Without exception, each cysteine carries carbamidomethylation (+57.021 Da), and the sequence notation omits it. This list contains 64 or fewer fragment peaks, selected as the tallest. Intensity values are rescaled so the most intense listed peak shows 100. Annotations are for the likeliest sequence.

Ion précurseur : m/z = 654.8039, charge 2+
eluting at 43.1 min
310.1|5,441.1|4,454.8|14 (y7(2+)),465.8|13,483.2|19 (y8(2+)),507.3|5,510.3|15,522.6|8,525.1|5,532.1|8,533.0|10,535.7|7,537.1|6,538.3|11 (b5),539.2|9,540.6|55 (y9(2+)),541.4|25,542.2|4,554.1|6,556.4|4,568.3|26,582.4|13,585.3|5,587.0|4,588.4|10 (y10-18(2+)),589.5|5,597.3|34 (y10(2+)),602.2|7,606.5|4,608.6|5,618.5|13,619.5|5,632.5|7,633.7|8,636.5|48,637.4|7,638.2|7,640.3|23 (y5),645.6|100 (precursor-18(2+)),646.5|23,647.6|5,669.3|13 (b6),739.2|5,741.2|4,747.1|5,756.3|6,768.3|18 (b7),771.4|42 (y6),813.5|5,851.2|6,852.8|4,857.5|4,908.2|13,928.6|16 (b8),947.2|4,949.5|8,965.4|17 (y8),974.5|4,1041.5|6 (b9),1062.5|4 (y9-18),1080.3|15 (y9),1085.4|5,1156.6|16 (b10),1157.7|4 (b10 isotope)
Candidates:
  DIDGHMVCLDK(+6.02)	99%
PTMs: a heavy SILAC label on K11; Molecular formula: C47[13C]6H87N15O19S2; Explained intensity: 51%; Cleavages seen: 10 of 10; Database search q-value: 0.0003; Source protein: Phospholipid hydroperoxide glutathione peroxidase GPX4 (Gpx4, O70325); Taxon: Mus musculus; Order taken from the database: none

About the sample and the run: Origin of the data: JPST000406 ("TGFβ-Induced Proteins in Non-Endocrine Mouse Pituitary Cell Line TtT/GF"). The analysed material came from Mus musculus. Recorded for this sample: strain: TtT/GF; material: cultured cells; silac mix: vehicle (light) and SB431542 TGFβ receptor I inhibitor (heavy); fraction: fraction 2. Proteins were cut into peptides with trypsin. Acquisition was done on LTQ Orbitrap. Expect fragment mass errors of up to 0.5 m/z.